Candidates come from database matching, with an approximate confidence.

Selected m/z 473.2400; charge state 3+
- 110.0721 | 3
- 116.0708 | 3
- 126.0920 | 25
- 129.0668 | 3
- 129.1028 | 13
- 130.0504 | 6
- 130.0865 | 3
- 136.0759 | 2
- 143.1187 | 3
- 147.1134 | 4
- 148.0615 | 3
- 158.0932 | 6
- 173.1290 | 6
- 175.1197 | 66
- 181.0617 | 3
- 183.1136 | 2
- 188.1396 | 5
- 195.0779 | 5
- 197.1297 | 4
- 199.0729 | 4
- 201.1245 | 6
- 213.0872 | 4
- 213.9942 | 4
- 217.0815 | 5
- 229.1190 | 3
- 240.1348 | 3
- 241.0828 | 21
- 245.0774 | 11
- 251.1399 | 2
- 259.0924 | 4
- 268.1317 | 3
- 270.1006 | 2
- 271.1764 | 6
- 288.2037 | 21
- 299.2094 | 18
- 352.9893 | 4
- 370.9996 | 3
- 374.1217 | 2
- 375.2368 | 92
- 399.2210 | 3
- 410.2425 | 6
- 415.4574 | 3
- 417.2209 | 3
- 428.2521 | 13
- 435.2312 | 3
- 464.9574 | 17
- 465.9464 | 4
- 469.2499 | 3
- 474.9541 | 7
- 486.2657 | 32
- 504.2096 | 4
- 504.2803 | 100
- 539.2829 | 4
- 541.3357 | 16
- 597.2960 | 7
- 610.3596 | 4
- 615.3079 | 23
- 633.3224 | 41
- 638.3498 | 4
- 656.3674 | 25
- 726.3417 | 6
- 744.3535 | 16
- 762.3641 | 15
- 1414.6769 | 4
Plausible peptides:
  (ac)-KKELDEEESIR	moderate, 70%
  KK(ac)ELDEEESIR	very weak, 15%
Source protein: KIF-binding protein (KIFBP, Q96EK5) | Location: 349-359 | Neutral mass: 1416.698 Da
Matched peaks (first sequence): 175.1197 y1; 288.2037 y2; 375.2368 y3; 504.2803 y4; 633.3224 y5; 762.3641 y6; 299.2094 b2; 428.2521 b3; 541.3357 b4; 656.3674 b5; 158.0932 y1-NH3; 271.1764 y2-NH3; 486.2657 y4-H2O; 615.3079 y5-H2O; 744.3535 y6-H2O; 410.2425 b3-H2O; 638.3498 b5-H2O; 143.1187 a1; 173.1290 internal-SI-CO; 183.1136 internal-SI-H2O; 199.0729 internal-ES-H2O; 201.1245 internal-SI; 217.0815 internal-ES; 229.1190 internal-LD; 241.0828 internal-EE-H2O; 245.0774 internal-DE; 259.0924 internal-EE; 374.1217 internal-DEE

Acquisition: The sample comes from Homo sapiens. The peptides come from proteins digested with trypsin. Which fragmentation method? HCD.